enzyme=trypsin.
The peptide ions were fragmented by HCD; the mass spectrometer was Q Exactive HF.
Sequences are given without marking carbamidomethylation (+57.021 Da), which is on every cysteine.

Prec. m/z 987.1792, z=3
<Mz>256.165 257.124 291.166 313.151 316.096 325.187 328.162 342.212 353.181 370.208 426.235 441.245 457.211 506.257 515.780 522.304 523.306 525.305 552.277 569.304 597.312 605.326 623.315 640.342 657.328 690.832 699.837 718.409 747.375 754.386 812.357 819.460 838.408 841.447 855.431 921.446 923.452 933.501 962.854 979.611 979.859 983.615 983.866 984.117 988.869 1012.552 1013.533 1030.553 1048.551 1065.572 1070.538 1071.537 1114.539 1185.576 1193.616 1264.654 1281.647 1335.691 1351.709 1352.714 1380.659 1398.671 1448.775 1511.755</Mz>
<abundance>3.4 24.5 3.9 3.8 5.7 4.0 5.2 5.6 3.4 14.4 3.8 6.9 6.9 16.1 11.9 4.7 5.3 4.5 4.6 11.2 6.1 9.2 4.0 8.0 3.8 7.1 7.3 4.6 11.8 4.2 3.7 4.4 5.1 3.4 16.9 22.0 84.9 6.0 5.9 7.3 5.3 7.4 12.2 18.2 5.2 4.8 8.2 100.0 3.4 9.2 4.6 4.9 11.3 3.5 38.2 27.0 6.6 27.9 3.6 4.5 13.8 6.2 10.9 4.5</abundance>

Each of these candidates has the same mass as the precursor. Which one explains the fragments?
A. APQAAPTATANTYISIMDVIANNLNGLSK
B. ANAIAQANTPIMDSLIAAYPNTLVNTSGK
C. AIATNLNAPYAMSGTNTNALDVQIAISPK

B

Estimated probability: 0.99
Ion assignments:
int(AIA) 256.17
b3 257.12
y3 291.17
int(NTP) 313.15
a4 342.21
b4-17 353.18
b4 370.21
int(NTPI) 426.24
b5 441.25
int(PIMD) 457.21
y5 506.26
y10^2 515.78
int(PNTLV) 525.31
b6-17 552.28
b6 569.30
y11^2 597.31
y6 605.33
b7-17 623.32
b7 640.34
int(PIMDSL) 657.33
y7 718.41
b8 754.39
y8 819.46
b9-17 838.41
b9 855.43
y9 933.50
y10-18 1012.55
y10-17 1013.53
y10 1030.55
b11-17 1048.55
b11 1065.57
y11 1193.62
y12 1264.65
y13 1335.69
b14-18 1380.66
b14 1398.67
y14 1448.78
b15 1511.76